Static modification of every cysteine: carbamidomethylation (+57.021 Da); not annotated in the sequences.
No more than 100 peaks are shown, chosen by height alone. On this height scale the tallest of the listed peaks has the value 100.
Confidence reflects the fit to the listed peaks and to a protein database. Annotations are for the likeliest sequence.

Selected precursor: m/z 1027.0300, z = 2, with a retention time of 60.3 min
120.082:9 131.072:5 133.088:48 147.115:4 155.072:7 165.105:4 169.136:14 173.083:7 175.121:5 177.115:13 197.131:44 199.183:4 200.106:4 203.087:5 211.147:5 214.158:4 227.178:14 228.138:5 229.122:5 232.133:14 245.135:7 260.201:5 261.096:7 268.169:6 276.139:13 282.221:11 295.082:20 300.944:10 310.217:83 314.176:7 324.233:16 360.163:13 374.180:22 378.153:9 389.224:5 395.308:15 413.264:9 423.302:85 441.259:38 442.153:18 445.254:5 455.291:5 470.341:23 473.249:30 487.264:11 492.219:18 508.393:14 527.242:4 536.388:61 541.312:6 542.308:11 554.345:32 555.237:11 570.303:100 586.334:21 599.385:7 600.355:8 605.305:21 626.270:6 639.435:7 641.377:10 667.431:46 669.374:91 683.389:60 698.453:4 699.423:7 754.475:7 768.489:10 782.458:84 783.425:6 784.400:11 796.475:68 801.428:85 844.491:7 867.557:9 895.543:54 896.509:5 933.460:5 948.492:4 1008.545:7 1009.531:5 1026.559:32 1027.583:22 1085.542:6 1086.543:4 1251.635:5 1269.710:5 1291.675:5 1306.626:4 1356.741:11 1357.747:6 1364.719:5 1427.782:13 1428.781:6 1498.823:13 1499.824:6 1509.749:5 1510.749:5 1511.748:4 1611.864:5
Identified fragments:
mz,ion
147.115,y1
260.201,y2
470.341,y4
599.385,y5
698.453,y6
1269.710,y11
1356.741,y12
1427.782,y13
1498.823,y14
295.082,b2
442.153,b3
555.237,b4
626.270,b5
378.153,b3-CH4SO
527.242,a4
120.082,Imm-F
1357.747,y12 13C
1428.781,y13 13C
1499.824,y14 13C
Candidate peptides:
- M[Oxidation]M[Oxidation]FLAASEDLDVVEPLIK | good, 90%
PTMs: oxidation on M1 and oxidation on M2
Monoisotopic mass: 2052.0159 Da
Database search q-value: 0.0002
Protein: Cof-type HAD-IIB family hydrolase (BTBSAS_40133, A0A291KEW8)
Organism: Brochothrix thermosphacta
Order not shown by the fragments: E8-V12, P15-L16

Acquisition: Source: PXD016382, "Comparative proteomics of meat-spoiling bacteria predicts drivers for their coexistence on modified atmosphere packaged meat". Recorded for this sample: material: bacterial cells; medium: meat simulation medium; time: exponential growth phase. Protease used: trypsin. Instrument: Q Exactive HF-X, HCD.